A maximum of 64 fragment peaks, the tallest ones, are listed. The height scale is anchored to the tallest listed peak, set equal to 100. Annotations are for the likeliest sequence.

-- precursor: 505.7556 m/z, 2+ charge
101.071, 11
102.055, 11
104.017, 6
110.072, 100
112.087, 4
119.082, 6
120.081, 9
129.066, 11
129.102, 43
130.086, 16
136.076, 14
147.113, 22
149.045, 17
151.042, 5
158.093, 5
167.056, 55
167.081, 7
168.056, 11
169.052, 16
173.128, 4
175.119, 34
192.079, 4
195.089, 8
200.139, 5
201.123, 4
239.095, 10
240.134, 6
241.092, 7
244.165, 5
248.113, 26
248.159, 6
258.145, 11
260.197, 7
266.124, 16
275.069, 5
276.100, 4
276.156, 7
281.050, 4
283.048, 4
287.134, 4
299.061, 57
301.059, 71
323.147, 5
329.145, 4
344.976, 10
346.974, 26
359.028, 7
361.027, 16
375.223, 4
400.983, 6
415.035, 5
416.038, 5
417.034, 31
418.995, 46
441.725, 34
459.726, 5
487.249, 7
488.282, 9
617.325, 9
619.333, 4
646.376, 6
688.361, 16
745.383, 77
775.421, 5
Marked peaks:
* 175.12 = y1 +R
* 488.28 = y4 +ALE
* 617.33 = y5 +E
* 688.36 = y6 +A
* 745.38 = y7 +G
* 441.73 = y8^2 +H
* 129.07 = b2 +GA
* 266.12 = b3 +H
* 323.15 = b4 +G
* 158.09 = y1-NH3
* 287.13 = y2-NH3
* 248.11 = b3-H2O
* 101.07 = a2
* 329.15 = int GAEA
* 102.06 = immonium E
* 110.07 = immonium H
* 112.09 = immonium R-NH3
Peptide: GAHGAEALER
P(correct): 99%
Error: +2.5 ppm | Intensity explained: 37% | Observed mass: 1009.497 Da | Termini: one end was not made by the enzyme

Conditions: The sample material stems from Sus scrofa domesticus. Sample conditions: strain: primary endometrial cells; material: extracellular vesicles from cell culture medium; medium: DMEM without fetal bovine serum. The digest was prepared with trypsin. Tandem mass spectra were obtained on Q Exactive.